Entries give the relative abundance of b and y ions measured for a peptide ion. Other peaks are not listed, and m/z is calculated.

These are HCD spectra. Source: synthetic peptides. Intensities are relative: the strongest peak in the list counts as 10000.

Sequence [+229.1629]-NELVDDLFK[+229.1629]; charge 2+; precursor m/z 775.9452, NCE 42
{344.21, 5801}(b1) {376.28, 6201}(y1) {473.26, 10000}(b2)
{523.34, 3201}(y2) {586.34, 5298}(b3) {636.43, 3301}(y3)
{685.41, 1700}(b4) {751.46, 1700}(y4) {800.44, 2200}(b5)
{866.48, 1100}(y5) {915.46, 4600}(b6) {965.55, 700}(y6)
{1028.55, 800}(b7) {1078.63, 400}(y7) {1175.61, 300}(b8)
{1207.68, 200}(y8)

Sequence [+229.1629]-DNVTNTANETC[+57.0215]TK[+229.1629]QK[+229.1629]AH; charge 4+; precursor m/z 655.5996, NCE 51
{156.08, 2300}(y1) {227.11, 500}(y2) {345.20, 3501}(b1)
{459.24, 10000}(b2) {535.35, 100}(y5²⁺) {558.31, 4199}(b3)
{584.37, 300}(y3) {585.87, 100}(y6²⁺) {616.33, 200}(y12³⁺)
{659.36, 1700}(b4) {665.89, 100}(y7²⁺) {712.43, 100}(y4)
{716.41, 100}(y8²⁺) {773.40, 1100}(b5) {874.45, 200}(b6)

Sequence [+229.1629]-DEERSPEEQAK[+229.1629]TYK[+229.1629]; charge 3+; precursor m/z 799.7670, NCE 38
{345.20, 10000}(b1) {376.28, 8999}(y1) {380.20, 2900}(b4²⁺)
{472.24, 3000}(b6²⁺) {474.24, 4399}(b2) {499.33, 1600}(y4²⁺)
{534.84, 3201}(y5²⁺) {536.76, 1500}(b7²⁺) {539.34, 6299}(y2)
{598.87, 3301}(y6²⁺) {601.28, 2400}(b8²⁺) {603.28, 4399}(b3)
{640.39, 7300}(y3) {663.40, 2900}(y7²⁺) {665.31, 1100}(b9²⁺)
{759.38, 4299}(b4) {776.44, 4900}(y9²⁺) {819.96, 4099}(y10²⁺)
{846.42, 1600}(b5) {879.46, 3799}(b11²⁺) {929.98, 1700}(b12²⁺)
{943.47, 2600}(b6) {1027.05, 2000}(y13²⁺) {1072.51, 3201}(b7)
{1201.55, 2300}(b8)

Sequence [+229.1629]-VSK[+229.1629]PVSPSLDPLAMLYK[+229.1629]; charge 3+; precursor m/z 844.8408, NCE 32
{329.24, 300}(b1) {376.28, 1000}(y1) {387.27, 600}(b3²⁺)
{485.33, 800}(b5²⁺) {528.84, 1600}(b6²⁺) {532.82, 600}(y7²⁺)
{539.34, 1899}(y2) {620.89, 1000}(b8²⁺) {652.42, 1400}(y3)
{677.43, 900}(b9²⁺) {734.94, 10000}(b10²⁺) {738.92, 200}(y11²⁺)
{773.53, 400}(b3) {783.46, 2600}(y4) {840.01, 1700}(b12²⁺)
{854.50, 1400}(y5) {875.53, 2200}(b13²⁺) {941.05, 800}(b14²⁺)
{967.58, 300}(y6) {969.65, 200}(b5) {997.59, 500}(b15²⁺)
{1056.68, 400}(b6) {1064.64, 3301}(y7) {1102.64, 300}(y16²⁺)
{1179.66, 500}(y8) {1240.77, 100}(b8) {1292.75, 100}(y9)
{1353.85, 100}(b9) {1468.88, 600}(b10) {1476.83, 300}(y11)
{1563.87, 100}(y12)

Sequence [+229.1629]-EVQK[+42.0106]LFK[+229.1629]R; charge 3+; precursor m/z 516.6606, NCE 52
{175.12, 6499}(y1) {359.21, 10000}(b1) {378.73, 300}(b4²⁺)
{396.77, 300}(y4²⁺) {458.28, 5400}(b2) {532.38, 300}(y2)
{545.85, 200}(y6²⁺) {586.34, 5898}(b3) {679.45, 300}(y3)
{756.45, 1899}(b4) {792.53, 300}(y4) {869.53, 500}(b5)
{962.63, 300}(y5)

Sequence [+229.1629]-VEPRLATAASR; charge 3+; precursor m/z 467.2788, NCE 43
{175.12, 4399}(y1) {262.15, 500}(y2) {329.24, 4700}(b1)
{333.19, 800}(y3) {345.20, 300}(y7²⁺) {356.22, 1100}(b4²⁺)
{404.23, 1600}(y4) {412.76, 100}(b5²⁺) {423.25, 300}(y8²⁺)
{448.28, 300}(b6²⁺) {458.28, 8599}(b2) {471.78, 10000}(y9²⁺)
{498.81, 800}(b7²⁺) {505.27, 2700}(y5) {534.32, 1200}(b8²⁺)
{536.30, 300}(y10²⁺) {555.33, 300}(b3) {569.84, 600}(b9²⁺)
{576.31, 3201}(y6) {689.39, 2800}(y7)